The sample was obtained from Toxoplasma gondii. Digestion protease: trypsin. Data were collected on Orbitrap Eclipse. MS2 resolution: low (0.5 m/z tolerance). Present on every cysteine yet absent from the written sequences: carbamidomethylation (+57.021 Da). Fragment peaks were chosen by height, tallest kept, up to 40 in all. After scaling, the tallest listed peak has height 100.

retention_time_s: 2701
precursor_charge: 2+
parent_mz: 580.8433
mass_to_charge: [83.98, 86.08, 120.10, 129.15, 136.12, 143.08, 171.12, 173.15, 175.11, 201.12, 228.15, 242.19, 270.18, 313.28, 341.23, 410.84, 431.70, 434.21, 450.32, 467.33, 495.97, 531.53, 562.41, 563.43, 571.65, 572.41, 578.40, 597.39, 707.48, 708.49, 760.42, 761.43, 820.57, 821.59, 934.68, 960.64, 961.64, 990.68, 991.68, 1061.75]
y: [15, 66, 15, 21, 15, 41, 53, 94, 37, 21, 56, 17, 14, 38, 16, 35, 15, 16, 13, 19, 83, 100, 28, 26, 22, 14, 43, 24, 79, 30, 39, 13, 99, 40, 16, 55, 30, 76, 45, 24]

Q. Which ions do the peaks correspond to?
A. 175.11 (y1), 450.32 (y3), 578.40 (y4), 707.48 (y5), 820.57 (y6), 410.84 (y6++), 467.33 (y7++), 990.68 (y8), 495.97 (y8++), 1061.75 (y9), 531.53 (y9++), 171.12 (b2), 228.15 (b3), 341.23 (b4), 143.08 (a2), 313.28 (a4), 86.08 (L/I immonium), 120.10 (F immonium), 708.49 (y5 M+1), 821.59 (y6 M+1), 991.68 (y8 M+1)

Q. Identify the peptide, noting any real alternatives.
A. {"VAGLLEQFKR": "confident, 99%"}

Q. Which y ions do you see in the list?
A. y1, y3, y4, y5, y6, y7, y8 and y9.

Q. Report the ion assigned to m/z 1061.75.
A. The ion at m/z 1061.75 is y9, corresponding to the last 9 residues (AGLLEQFKR), charge 1+.

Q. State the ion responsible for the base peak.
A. m/z 531.53 represents y9++, namely the last 9 residues (AGLLEQFKR), charge 2+.